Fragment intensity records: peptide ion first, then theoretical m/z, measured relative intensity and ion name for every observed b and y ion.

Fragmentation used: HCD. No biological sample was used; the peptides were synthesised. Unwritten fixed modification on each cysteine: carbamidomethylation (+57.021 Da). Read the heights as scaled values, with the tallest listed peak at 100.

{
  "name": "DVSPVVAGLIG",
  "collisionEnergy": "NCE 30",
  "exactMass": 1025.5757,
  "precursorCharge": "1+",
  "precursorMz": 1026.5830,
  "peaks": [[189.123, 6, "y2"], [215.103, 6, "b2"], [302.135, 28, "b3"], [399.187, 38, "b4"], [498.256, 100, "b5"], [597.324, 71, "b6"], [668.361, 50, "b7"], [725.383, 94, "b8"], [838.467, 70, "b9"]]
}

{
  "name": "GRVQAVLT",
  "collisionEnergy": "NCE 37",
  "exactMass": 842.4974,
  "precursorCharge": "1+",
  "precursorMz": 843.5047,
  "peaks": [[214.130, 100, "b2"], [313.198, 67, "b3"], [441.257, 43, "b4"], [512.294, 46, "b5"], [611.362, 87, "b6"], [724.446, 67, "b7"]]
}

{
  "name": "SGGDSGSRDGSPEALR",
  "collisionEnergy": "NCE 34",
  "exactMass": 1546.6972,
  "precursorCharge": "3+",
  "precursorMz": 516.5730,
  "peaks": [[145.061, 30, "b2"], [175.119, 12, "y1"], [202.082, 10, "b3"], [288.203, 2, "y2"], [293.171, 17, "y5++"], [317.109, 7, "b4"], [359.240, 14, "y3"], [404.141, 1, "b5"], [488.283, 7, "y4"], [544.278, 6, "y10++"], [572.789, 33, "y11++"], [585.336, 21, "y5"], [616.305, 100, "y12++"], [672.367, 2, "y6"], [673.818, 30, "y13++"], [702.329, 82, "y14++"], [729.389, 9, "y7"], [730.840, 68, "y15++"], [819.323, 2, "b9"], [844.416, 5, "y8"], [876.344, 3, "b10"], [963.376, 4, "b11"]]
}

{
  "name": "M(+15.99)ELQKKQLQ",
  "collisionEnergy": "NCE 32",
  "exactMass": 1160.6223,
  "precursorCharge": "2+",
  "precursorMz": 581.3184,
  "peaks": [[147.076, 100, "y1"], [260.160, 42, "y2"], [277.085, 61, "b2"], [386.737, 3, "y6++"], [387.713, 2, "b6++"], [388.219, 7, "y3"], [390.169, 49, "b3"], [443.279, 34, "y7++"], [451.742, 13, "b7++"], [507.801, 9, "y8++"], [508.284, 36, "b8++"], [516.314, 33, "y4"], [518.228, 10, "b4"], [644.409, 49, "y5"], [646.323, 3, "b5"], [772.468, 32, "y6"], [774.418, 14, "b6"], [885.552, 39, "y7"], [902.476, 19, "b7"], [1014.594, 5, "y8"], [1015.560, 14, "b8"]]
}

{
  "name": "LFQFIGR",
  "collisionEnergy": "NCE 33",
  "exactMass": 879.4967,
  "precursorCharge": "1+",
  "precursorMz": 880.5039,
  "peaks": [[175.119, 30, "y1"], [232.140, 9, "y2"], [261.160, 19, "b2"], [345.224, 6, "y3"], [389.218, 100, "b3"], [492.293, 8, "y4"], [536.287, 32, "b4"], [649.371, 8, "b5"]]
}

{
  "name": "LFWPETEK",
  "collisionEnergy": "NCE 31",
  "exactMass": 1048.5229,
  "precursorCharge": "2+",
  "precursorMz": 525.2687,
  "peaks": [[147.113, 2, "y1"], [261.160, 20, "b2"], [276.155, 2, "y2"], [302.153, 2, "y5++"], [377.203, 13, "y3"], [395.193, 7, "y6++"], [447.239, 2, "b3"], [506.246, 5, "y4"], [603.298, 100, "y5"], [789.378, 88, "y6"], [936.446, 14, "y7"]]
}

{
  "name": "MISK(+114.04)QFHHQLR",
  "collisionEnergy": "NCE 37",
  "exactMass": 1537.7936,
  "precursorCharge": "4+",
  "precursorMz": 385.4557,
  "peaks": [[175.119, 31, "y1"], [245.132, 3, "b2"], [277.164, 22, "y4++"], [288.203, 18, "y2"], [345.693, 23, "y5++"], [416.262, 48, "y3"], [419.228, 9, "y6++"], [432.230, 1, "y9+++"], [483.257, 8, "y7++"], [553.320, 100, "y4"], [604.326, 3, "y8++"], [647.842, 4, "y9++"], [690.379, 46, "y5"], [837.448, 28, "y6"], [965.506, 18, "y7"]]
}